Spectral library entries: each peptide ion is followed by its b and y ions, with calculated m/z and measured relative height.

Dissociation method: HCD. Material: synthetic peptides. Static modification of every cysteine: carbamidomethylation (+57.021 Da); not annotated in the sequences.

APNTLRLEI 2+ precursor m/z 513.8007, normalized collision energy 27
132.102 7 y1
169.097 12 b2
261.145 1 y2
283.140 2 b3
383.732 1 b7++
384.188 3 b4
429.756 1 y7++
448.253 15 b8++
478.282 100 y8++
530.330 7 y4
643.414 13 y5
653.373 3 b6
744.461 19 y6
766.457 3 b7
858.504 37 y7
895.500 7 b8
955.557 4 y8

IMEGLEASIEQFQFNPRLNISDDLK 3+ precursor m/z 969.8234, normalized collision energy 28
147.113 21 y1
245.132 79 b2
260.197 96 y2
374.174 25 b3
375.224 36 y3
431.196 46 b4
490.251 18 y4
544.280 11 b5
577.283 29 y5
585.828 11 y10++
642.849 7 y11++
673.323 11 b6
690.367 11 y6
716.383 18 y12++
780.412 21 y13++
804.410 11 y7
853.947 32 y14++
917.976 29 y15++
982.497 79 y16++
1039.039 50 y17++
1082.555 82 y18++
1109.552 14 b19++
1118.074 100 y19++
1170.648 39 y10
1182.595 61 y20++
1239.137 14 y21++
1267.648 50 y22++
1284.691 25 y11
1332.169 25 y23++
1348.645 11 b12
1431.759 14 y12
1559.818 11 y13

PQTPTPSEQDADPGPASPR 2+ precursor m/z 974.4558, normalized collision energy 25
226.119 14 b2
272.172 3 y2
327.166 28 b3
359.204 2 y3
525.267 9 b5
681.368 100 y7
712.326 9 y14++
811.376 25 y16++
861.900 37 y17++
867.432 7 y9
1081.480 4 b10
1110.517 3 y11
1267.544 66 b12
1423.645 15 y14
1621.745 28 y16
1722.793 7 y17